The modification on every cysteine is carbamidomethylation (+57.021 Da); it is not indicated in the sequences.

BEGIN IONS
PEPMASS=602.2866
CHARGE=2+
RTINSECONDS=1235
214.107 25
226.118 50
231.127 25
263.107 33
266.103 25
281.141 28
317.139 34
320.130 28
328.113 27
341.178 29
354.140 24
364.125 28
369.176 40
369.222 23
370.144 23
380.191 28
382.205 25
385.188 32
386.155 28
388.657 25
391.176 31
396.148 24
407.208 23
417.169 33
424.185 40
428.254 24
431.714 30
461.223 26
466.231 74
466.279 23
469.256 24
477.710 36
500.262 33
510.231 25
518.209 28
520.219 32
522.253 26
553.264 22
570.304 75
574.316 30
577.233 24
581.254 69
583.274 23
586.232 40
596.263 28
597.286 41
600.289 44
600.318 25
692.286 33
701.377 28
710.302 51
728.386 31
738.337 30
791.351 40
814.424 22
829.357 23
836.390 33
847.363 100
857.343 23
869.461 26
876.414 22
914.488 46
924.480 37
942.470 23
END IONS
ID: LDKHEDTMSK
Certainty: 0.70
Other candidates: n/a
Fragment matches: 424.185 (y7 2+), 466.231 (y4), 581.254 (y5), 692.286 (y6-H2O), 710.302 (y6), 738.337 (b6), 829.357 (y7-H2O), 847.363 (y7)

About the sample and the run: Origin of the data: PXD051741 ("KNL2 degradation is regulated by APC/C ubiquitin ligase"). Species sampled: Arabidopsis thaliana. Conditions of this sample: extract: IgG bead affinity purification, in-gel tryptic digest. The sample was digested using trypsin. For these measurements the instrument was maXis.